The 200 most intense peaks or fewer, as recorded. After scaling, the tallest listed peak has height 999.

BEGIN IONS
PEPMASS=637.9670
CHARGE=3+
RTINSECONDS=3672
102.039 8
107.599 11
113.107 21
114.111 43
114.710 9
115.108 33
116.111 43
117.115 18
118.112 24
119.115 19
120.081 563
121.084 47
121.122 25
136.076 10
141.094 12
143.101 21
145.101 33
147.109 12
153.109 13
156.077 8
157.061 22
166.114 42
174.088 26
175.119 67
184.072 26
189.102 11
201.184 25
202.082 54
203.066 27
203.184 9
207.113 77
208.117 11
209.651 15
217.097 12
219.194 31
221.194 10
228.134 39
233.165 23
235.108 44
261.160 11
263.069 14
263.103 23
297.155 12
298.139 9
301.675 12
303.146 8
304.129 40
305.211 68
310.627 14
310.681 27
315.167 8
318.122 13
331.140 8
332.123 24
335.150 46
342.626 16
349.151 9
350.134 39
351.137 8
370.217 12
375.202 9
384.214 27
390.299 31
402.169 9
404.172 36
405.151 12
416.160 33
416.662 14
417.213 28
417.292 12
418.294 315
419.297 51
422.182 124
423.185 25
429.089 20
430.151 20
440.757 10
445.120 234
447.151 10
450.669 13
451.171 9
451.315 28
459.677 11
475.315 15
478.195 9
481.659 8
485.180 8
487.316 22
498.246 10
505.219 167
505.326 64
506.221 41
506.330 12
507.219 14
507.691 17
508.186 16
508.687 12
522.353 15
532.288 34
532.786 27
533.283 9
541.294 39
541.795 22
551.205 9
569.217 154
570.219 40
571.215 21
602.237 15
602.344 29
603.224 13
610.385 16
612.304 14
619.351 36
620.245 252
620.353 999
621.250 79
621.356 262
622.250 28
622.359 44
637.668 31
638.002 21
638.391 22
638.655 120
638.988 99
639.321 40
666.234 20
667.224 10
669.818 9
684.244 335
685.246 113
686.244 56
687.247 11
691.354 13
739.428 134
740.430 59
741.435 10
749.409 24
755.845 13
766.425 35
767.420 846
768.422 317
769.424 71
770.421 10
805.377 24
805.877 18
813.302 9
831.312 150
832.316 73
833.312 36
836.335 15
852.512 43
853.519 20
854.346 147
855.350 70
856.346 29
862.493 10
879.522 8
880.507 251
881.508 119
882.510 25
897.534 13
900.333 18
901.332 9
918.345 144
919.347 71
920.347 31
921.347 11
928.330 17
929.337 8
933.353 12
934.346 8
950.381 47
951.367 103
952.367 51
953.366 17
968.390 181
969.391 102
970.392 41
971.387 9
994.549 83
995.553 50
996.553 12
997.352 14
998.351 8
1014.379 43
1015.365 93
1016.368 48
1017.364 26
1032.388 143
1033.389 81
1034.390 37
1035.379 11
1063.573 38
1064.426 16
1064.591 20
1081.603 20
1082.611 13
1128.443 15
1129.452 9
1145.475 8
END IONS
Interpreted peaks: 113.11: reporter ion, 114.11: reporter ion, 115.11: reporter ion, 116.11: reporter ion, 117.12: reporter ion, 118.11: reporter ion, 119.12: reporter ion, 121.12: reporter ion, 174.09: NS-28 internal, 175.12: y1, 184.07: NS-18 internal, 202.08: NS internal, 203.07: SD internal, 207.11: SF-28 internal, 208.12: SF-28 internal+i, 217.10: SF-18 internal, 228.13: LN internal, 233.17: FL-28 internal, 235.11: SF internal, 261.16: FL internal, 263.07: DM(ox) internal, 263.10: DF internal, 297.16: LNS-18 internal, 305.21: intact tag, 310.63: y5-64(2+), 315.17: LNS internal, 318.12: y2-17, 331.14: NSF-18 internal, 332.12: SDF-18 internal, 335.15: y2, 342.63: y5(2+), 349.15: NSF internal, 350.13: SDF internal, 351.14: SDF internal+i, 375.20: FLN internal, 390.30: a1, 404.17: y3-18, 405.15: y3-17, 416.16: y6(2+), 416.66: y6(2+)+i, 418.29: b1, 419.30: b1+i, 422.18: y3, 423.19: y3+i, 450.67: y7-18(2+), 451.17: y7-18(2+)+i, 459.68: y7(2+), 487.32: b2-18, 505.22: y4-64, 505.33: b2, 506.22: y4-64+i, 506.33: b2+i, 507.22: y4-64+2i, 507.69: y8-18(2+), 508.19: y8-17(2+), 508.69: y8-17(2+)+i, 551.21: y4-18, 569.22: y4, 570.22: y4+i, 571.22: y4+2i, 602.34: b3-18, 620.25: y5-64, 620.35: b3, 621.25: y5-64+i, 621.36: b3+i, 622.25: y5-64+2i, 622.36: b3+2i, 666.23: y5-18, 667.22: y5-17, 684.24: y5, 685.25: y5+i, 686.24: y5+2i, 687.25: y5+3i, 739.43: a4, 740.43: a4+i, 741.44: a4+2i, 749.41: b4-18, 767.42: b4, 768.42: b4+i, 769.42: b4+2i, 770.42: b4+3i, 813.30: y6-18, 831.31: y6, 832.32: y6+i, 833.31: y6+2i, 852.51: a5, 853.52: a5+i, 854.35: y7-64, 855.35: y7-64+i, 856.35: y7-64+2i, 862.49: b5-18, 880.51: b5, 881.51: b5+i, 882.51: b5+2i, 900.33: y7-18, 901.33: y7-18+i, 918.35: y7, 919.35: y7+i, 920.35: y7+2i, 921.35: y7+3i, 968.39: y8-64, 969.39: y8-64+i, 970.39: y8-64+2i, 971.39: y8-64+3i, 994.55: b6, 995.55: b6+i, 996.55: b6+2i, 1014.38: y8-18, 1015.37: y8-17, 1016.37: y8-17+i, 1017.36: y8-17+2i, 1032.39: y8, 1033.39: y8+i, 1034.39: y8+2i, 1035.38: y8+3i, 1063.57: b7-18, 1064.59: b7-18+i, 1128.44: y9-17, 1129.45: y9-17+i, 1145.48: y9
Possible peptides:
- (itraq8)-ISDFLNSFDM(ox)SC(cam)R (0.99)
PTMs: an iTRAQ 8-plex tag on the N-terminus, oxidation on M10 and carbamidomethylation on C12; Cleavages seen: 12 of 12; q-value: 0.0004; Observed mass: 1910.879 Da; Order not shown by the fragments: none

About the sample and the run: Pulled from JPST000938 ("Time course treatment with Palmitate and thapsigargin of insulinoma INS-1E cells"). The sample originates from Rattus rattus. Recorded for this sample: material: INS-1E insulinoma cells; strain: INS-1E. Digestion of the proteins employed trypsin. The peptide ions were fragmented by HCD; the mass spectrometer was LTQ Orbitrap Velos.